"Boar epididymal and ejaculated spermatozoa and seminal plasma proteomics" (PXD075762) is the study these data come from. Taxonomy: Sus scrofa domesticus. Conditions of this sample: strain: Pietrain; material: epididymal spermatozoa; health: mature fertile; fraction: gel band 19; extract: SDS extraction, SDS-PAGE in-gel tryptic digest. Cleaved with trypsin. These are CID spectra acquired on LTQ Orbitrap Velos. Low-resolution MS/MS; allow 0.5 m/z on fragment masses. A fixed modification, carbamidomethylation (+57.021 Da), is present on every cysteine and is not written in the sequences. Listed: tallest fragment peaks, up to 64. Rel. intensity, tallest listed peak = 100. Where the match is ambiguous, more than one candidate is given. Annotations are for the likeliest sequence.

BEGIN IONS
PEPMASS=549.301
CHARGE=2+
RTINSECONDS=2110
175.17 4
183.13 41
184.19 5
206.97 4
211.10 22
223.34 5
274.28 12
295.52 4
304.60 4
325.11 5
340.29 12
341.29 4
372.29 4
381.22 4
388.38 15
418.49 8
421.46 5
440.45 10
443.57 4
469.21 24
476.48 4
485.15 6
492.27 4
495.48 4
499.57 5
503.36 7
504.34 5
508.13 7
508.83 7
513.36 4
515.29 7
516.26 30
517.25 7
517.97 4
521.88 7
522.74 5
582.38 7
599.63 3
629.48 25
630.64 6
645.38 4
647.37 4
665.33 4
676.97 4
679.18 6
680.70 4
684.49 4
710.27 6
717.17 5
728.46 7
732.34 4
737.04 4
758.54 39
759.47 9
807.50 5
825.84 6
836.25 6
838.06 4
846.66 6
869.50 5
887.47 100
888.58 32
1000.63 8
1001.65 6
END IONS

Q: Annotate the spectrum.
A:
ion	m/z
y1	175.17
y2	274.28
y3	388.38
y4	516.26
y5	629.48
y6	758.54
y7	887.47
y8	1000.63
b2	211.10
b3	340.29
b4	469.21
b5	582.38
y7-H2O	869.50
b7-NH3	807.50
a2	183.13
y4+i	517.25
y5+i	630.64
y6+i	759.47
y7+i	888.58
y8+i	1001.65

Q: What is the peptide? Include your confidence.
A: PIEELQNVR, probability 0.99

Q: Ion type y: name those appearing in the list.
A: y1, y2, y3, y4, y5, y6, y7 and y8.